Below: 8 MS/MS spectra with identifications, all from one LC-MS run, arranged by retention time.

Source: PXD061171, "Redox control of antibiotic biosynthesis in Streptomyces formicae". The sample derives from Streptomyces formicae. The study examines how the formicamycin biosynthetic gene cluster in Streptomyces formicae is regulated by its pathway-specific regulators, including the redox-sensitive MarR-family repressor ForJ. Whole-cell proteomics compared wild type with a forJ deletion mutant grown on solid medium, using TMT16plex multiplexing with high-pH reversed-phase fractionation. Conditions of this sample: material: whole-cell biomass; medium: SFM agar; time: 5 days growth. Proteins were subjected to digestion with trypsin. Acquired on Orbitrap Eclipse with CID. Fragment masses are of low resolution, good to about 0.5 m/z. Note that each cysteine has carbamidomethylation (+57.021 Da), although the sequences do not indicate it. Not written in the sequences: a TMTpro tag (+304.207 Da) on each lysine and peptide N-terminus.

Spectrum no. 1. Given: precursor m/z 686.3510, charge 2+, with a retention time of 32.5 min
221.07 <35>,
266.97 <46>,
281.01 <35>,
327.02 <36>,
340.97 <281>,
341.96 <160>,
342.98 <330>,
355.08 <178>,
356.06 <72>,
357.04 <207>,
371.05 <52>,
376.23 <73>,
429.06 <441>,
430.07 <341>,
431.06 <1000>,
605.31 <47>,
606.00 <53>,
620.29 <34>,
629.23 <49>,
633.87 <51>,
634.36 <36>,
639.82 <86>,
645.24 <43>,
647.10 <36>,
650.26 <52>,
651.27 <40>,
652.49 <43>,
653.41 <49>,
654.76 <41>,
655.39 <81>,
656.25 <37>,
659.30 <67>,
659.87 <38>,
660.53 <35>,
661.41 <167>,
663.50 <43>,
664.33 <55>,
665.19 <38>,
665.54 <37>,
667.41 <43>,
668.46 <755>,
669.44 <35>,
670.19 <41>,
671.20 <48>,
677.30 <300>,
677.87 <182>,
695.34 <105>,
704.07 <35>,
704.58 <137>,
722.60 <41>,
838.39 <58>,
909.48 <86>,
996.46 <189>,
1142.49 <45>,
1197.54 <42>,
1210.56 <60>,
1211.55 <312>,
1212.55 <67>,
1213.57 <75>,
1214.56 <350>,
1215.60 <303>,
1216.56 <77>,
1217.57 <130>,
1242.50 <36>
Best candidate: AYNNAASSGGR
Est. probability: 0.90
Calculated mass: 1370.6863 Da; Share of listed intensity explained: 10%; Stretches of unproven order: A1-N3, S7-G10
Annotation: 605.31: y7; 653.41: b3; 677.30: p-H2O^2; 838.39: b5; 909.48: b6; 996.46: y10 or b7; 1197.54: b10

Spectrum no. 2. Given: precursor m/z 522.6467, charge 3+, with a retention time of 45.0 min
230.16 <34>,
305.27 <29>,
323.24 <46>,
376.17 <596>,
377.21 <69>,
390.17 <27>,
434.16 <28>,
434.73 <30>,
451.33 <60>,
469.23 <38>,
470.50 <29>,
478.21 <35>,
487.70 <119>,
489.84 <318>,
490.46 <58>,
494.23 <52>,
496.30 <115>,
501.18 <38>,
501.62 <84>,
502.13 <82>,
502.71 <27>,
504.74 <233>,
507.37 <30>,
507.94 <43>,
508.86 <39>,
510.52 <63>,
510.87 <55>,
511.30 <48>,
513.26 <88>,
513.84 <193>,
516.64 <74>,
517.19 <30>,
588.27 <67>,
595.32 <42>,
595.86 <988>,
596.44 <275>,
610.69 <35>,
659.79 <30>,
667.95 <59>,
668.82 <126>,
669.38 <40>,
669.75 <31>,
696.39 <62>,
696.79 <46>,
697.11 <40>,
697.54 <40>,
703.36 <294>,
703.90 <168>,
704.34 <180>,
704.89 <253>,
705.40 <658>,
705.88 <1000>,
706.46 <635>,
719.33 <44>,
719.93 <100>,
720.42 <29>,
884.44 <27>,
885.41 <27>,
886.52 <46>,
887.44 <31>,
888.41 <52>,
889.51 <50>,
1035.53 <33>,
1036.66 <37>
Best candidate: AGLKPDGSGR
Est. probability: 0.98
Calculated mass: 1564.9182 Da; Share of listed intensity explained: 27%; Stretches of unproven order: A1-L3, P5-S8
Annotation: 376.17: y4 or b1; 489.84: b4^2; 502.13: y7-H2O^2 or y7-NH3^2; 510.87: y7^2; 588.27: y6; 595.86: y9^2 or b6^2; 667.95: b8^2; 696.39: b9^2

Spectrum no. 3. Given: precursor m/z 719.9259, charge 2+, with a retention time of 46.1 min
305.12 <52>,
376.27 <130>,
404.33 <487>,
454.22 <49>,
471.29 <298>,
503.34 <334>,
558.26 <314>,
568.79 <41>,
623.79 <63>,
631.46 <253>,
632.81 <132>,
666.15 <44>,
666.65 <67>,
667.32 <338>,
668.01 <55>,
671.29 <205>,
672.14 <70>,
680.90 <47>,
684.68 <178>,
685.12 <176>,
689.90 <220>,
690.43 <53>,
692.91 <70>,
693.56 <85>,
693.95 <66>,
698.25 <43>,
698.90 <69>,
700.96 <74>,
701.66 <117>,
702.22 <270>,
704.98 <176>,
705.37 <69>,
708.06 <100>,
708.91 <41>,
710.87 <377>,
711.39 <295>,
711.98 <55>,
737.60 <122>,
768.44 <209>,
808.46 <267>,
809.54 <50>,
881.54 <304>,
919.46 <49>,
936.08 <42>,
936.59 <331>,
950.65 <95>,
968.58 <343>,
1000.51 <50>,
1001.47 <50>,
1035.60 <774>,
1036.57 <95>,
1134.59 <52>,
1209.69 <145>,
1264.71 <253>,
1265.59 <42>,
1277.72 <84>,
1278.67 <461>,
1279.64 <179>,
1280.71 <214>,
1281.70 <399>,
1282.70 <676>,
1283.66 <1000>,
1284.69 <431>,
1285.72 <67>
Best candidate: VVQHLSPAQR
Est. probability: 0.99
Calculated mass: 1437.8377 Da; Share of listed intensity explained: 44%; Stretches of unproven order: P7-A8
Annotation: 376.27: a1; 404.33: b1; 454.22: y4-NH3; 471.29: y4; 503.34: b2; 558.26: y5; 568.79: b8^2; 631.46: b3; 671.29: y6; 672.14: y6 iso1; 710.87: p-H2O^2; 768.44: b4; 808.46: y7; 809.54: y7 iso1; 881.54: b5; 919.46: y8-NH3; 936.59: y8; 950.65: b6-H2O; 968.58: b6; 1035.60: y9; 1036.57: y9 iso1; 1264.71: b9; 1265.59: b9 iso1

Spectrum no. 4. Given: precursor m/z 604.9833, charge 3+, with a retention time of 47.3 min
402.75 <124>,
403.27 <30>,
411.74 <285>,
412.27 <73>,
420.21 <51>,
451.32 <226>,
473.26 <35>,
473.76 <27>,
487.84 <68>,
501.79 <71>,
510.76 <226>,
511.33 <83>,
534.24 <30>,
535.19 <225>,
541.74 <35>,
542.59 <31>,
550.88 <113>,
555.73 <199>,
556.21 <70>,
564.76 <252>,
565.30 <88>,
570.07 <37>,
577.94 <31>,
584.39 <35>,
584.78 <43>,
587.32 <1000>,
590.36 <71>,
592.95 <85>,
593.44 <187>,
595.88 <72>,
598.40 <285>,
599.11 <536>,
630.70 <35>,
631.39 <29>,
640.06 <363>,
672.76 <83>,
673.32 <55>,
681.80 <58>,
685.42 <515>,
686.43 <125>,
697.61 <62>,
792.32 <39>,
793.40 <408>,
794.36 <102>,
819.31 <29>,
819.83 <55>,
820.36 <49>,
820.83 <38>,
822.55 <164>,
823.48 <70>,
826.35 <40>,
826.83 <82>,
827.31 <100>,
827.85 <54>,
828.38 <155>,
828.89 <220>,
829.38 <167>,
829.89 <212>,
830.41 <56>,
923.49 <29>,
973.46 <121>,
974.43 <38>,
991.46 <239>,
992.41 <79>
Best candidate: DDSGNPTHSFK
Est. probability: 0.99
Calculated mass: 1811.9299 Da; Share of listed intensity explained: 65%; Stretches of unproven order: S3-N5
Annotation: 411.74: y4^2; 420.21: b1; 451.32: y1; 510.76: y6^2; 535.19: b2; 555.73: b8-H2O^2; 564.76: b8^2; 587.32: y8-H2O^2; 598.40: y2; 599.11: p-H2O^3; 640.06: y9^2; 681.80: b10^2; 685.42: y3; 686.43: y3 iso1; 793.40: b5; 794.36: b5 iso1; 822.55: y4; 823.48: y4 iso1; 923.49: y5; 973.46: b7-H2O; 991.46: b7; 992.41: b7 iso1

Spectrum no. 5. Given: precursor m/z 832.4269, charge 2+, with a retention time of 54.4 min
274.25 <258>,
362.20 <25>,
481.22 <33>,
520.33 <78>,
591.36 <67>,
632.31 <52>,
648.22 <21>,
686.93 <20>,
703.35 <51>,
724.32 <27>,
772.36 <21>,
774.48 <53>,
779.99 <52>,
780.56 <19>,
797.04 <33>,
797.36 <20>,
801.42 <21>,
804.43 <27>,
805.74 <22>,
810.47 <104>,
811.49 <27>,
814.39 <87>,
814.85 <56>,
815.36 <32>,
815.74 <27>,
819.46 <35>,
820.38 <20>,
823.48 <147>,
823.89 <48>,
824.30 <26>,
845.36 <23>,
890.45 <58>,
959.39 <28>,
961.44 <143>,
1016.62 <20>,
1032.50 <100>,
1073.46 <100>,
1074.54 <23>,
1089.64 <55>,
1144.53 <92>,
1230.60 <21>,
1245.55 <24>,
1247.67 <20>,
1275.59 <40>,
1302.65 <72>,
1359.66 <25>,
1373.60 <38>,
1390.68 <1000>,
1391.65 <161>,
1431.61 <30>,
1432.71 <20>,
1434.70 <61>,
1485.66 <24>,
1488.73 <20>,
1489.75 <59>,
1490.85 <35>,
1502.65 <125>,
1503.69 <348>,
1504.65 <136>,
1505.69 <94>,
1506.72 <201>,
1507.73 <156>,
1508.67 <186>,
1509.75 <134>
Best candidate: GGTAGGNAAAGWDVR
Est. probability: 0.99
Calculated mass: 1662.8399 Da; Share of listed intensity explained: 56%; Stretches of unproven order: none
Annotation: 274.25: y2; 362.20: b1; 520.33: b3; 591.36: b4; 632.31: y5; 703.35: y6; 774.48: y7; 801.42: b7-H2O; 819.46: b7; 820.38: b7 iso1; 823.48: p-H2O^2; 845.36: y8; 890.45: b8; 959.39: y9; 961.44: b9; 1016.62: y10; 1032.50: b10; 1073.46: y11; 1074.54: y11 iso1; 1089.64: b11; 1144.53: y12; 1245.55: y13; 1247.67: a12; 1275.59: b12; 1302.65: y14; 1373.60: b13-NH3; 1390.68: b13; 1391.65: b13 iso1; 1489.75: b14; 1490.85: b14 iso1

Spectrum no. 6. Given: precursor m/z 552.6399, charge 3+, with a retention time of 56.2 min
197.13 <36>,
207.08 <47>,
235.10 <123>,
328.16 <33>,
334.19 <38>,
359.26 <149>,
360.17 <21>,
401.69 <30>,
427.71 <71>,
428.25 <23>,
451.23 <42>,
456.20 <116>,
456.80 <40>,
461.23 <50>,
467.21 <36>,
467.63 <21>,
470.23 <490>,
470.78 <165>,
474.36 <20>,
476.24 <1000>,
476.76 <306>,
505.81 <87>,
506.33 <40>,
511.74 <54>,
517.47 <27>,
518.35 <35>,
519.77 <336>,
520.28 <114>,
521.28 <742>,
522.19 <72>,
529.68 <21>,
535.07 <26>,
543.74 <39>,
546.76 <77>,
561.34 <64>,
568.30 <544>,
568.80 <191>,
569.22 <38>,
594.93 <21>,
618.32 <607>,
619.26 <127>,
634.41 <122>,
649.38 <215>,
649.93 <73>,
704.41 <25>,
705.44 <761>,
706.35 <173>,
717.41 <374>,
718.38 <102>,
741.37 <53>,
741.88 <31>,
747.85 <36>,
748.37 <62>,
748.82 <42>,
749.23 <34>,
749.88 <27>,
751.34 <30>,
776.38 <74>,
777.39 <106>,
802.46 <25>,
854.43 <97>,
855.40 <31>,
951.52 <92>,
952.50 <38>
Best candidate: TDLAPHVGSDLAR
Est. probability: 0.99
Calculated mass: 1654.8963 Da; Share of listed intensity explained: 74%; Stretches of unproven order: T1-D2, L11-A12
Annotation: 359.26: y3; 360.17: y3 iso1; 427.71: y8^2; 456.20: y4-H2O; 470.23: b6^2; 474.36: y4; 476.24: y9^2; 511.74: y10^2; 519.77: b7^2; 521.28: b2; 522.19: b2 iso1; 561.34: y5; 568.30: y11^2; 618.32: y6; 619.26: y6 iso1; 634.41: b3; 649.38: b10^2; 705.44: b4; 706.35: b4 iso1; 717.41: y7; 718.38: y7 iso1; 741.37: b12^2; 802.46: b5; 854.43: y8; 855.40: y8 iso1; 951.52: y9; 952.50: y9 iso1

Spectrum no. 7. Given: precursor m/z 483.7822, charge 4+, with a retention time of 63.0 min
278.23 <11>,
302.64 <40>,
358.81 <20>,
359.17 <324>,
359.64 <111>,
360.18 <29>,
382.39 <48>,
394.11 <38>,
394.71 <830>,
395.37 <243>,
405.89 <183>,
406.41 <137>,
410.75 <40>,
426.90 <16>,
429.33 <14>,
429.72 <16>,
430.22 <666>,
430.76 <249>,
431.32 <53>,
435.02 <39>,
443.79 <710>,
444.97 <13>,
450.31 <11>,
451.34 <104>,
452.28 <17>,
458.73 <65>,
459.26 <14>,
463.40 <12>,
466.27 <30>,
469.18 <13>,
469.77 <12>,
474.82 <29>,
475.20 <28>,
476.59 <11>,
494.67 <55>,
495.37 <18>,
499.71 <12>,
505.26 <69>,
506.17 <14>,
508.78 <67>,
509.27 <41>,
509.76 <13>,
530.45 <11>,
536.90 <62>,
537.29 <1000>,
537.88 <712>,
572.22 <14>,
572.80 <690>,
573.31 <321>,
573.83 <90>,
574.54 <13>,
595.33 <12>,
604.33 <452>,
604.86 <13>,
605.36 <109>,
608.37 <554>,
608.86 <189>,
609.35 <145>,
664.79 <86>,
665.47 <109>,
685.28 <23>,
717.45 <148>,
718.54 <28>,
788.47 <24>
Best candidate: EAVLAAGEEHGLK
Est. probability: 0.99
Calculated mass: 1931.0973 Da; Share of listed intensity explained: 53%; Stretches of unproven order: E1-A2, E8-L12
Annotation: 405.89: y9^3; 430.22: b6^2; 443.79: y10^3; 451.34: y1; 452.28: y1 iso1; 458.73: b7^2; 505.26: b2; 506.17: b2 iso1; 508.78: y6^2; 537.29: y7^2; 572.80: y8^2; 604.33: b3; 608.37: y9^2; 664.79: y10^2; 717.45: b4; 718.54: b4 iso1; 788.47: b5

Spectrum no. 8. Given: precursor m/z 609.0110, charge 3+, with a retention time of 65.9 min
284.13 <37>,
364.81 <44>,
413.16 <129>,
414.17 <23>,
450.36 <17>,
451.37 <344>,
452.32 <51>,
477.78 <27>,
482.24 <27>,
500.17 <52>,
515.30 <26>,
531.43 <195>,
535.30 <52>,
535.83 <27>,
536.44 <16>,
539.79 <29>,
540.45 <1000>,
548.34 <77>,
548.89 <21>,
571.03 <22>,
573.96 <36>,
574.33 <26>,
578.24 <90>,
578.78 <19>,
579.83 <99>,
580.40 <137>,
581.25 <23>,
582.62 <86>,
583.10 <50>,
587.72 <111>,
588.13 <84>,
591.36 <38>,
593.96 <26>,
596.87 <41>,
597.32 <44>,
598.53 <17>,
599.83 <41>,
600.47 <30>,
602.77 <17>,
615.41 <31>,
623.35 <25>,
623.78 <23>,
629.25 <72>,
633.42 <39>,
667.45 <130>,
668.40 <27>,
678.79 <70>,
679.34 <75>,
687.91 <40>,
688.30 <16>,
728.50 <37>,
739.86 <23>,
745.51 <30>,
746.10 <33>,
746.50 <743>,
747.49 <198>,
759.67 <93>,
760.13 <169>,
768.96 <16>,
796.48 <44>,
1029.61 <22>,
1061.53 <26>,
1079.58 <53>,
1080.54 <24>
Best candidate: GALSIPGEESEK
Est. probability: 0.99
Calculated mass: 1824.0126 Da; Share of listed intensity explained: 67%; Stretches of unproven order: G1-S4, P6-E8
Annotation: 413.16: b6-H2O^2; 451.37: y1; 452.32: y1 iso1; 515.30: b8^2; 531.43: y7-H2O^2; 540.45: y7^2; 579.83: b9^2; 580.40: y2; 581.25: y2 iso1; 588.13: y8-H2O^2; 596.87: y8^2; 615.41: b4-H2O; 623.35: b10^2; 633.42: b4; 667.45: y3; 668.40: y3 iso1; 728.50: b5-H2O; 746.50: b5; 747.49: b5 iso1; 796.48: y4; 1029.61: b8; 1061.53: y7-H2O; 1079.58: y7; 1080.54: y7 iso1